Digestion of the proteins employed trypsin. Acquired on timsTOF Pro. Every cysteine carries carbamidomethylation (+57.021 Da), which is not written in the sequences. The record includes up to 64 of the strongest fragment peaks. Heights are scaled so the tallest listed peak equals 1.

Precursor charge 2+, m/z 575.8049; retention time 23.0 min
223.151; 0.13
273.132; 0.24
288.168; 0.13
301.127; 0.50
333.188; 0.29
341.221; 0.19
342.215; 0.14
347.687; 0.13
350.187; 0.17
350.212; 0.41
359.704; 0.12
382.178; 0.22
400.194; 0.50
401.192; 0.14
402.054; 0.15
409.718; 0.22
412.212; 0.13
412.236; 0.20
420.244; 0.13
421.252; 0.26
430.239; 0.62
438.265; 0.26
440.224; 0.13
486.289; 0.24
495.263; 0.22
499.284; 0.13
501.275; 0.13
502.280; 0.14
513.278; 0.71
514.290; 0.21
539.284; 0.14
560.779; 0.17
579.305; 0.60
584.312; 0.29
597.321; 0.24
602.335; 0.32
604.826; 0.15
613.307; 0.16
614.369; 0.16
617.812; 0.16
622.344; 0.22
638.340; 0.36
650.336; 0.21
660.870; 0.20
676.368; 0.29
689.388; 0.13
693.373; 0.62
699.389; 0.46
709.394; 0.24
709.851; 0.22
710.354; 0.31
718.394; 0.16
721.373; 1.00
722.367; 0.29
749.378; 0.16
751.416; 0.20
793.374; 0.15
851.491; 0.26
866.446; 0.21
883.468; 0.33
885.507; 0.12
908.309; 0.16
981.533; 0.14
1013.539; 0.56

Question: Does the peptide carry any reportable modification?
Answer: No reportable modification.

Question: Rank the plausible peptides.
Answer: {"HYVIHAPWK": "secure"}

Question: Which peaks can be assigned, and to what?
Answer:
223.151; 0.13 [?]
273.132; 0.24 [a2]
288.168; 0.13 [?]
301.127; 0.50 [b2]
333.188; 0.29 [y2]
341.221; 0.19 [?]
342.215; 0.14 [?]
347.687; 0.13 [?]
350.187; 0.17 [?]
350.212; 0.41 [?]
359.704; 0.12 [?]
382.178; 0.22 [b3-H2O]
400.194; 0.50 [b3]
401.192; 0.14 [?]
402.054; 0.15 [?]
409.718; 0.22 [b7++]
412.212; 0.13 [?]
412.236; 0.20 [?]
420.244; 0.13 [?]
421.252; 0.26 [int(VIHA)]
430.239; 0.62 [y3]
438.265; 0.26 [?]
440.224; 0.13 [?]
486.289; 0.24 [?]
495.263; 0.22 [b4-H2O]
499.284; 0.13 [?]
501.275; 0.13 [y4]
502.280; 0.14 [?]
513.278; 0.71 [b4]
514.290; 0.21 [?]
539.284; 0.14 [?]
560.779; 0.17 [?]
579.305; 0.60 [?]
584.312; 0.29 [?]
597.321; 0.24 [?]
602.335; 0.32 [?]
604.826; 0.15 [?]
613.307; 0.16 [?]
614.369; 0.16 [?]
617.812; 0.16 [?]
622.344; 0.22 [a5]
638.340; 0.36 [y5]
650.336; 0.21 [b5]
660.870; 0.20 [?]
676.368; 0.29 [?]
689.388; 0.13 [?]
693.373; 0.62 [a6]
699.389; 0.46 [?]
709.394; 0.24 [?]
709.851; 0.22 [?]
710.354; 0.31 [?]
718.394; 0.16 [?]
721.373; 1.00 [b6]
722.367; 0.29 [?]
749.378; 0.16 [?]
751.416; 0.20 [y6]
793.374; 0.15 [?]
851.491; 0.26 [?]
866.446; 0.21 [?]
883.468; 0.33 [?]
885.507; 0.12 [?]
908.309; 0.16 [?]
981.533; 0.14 [?]
1013.539; 0.56 [y8]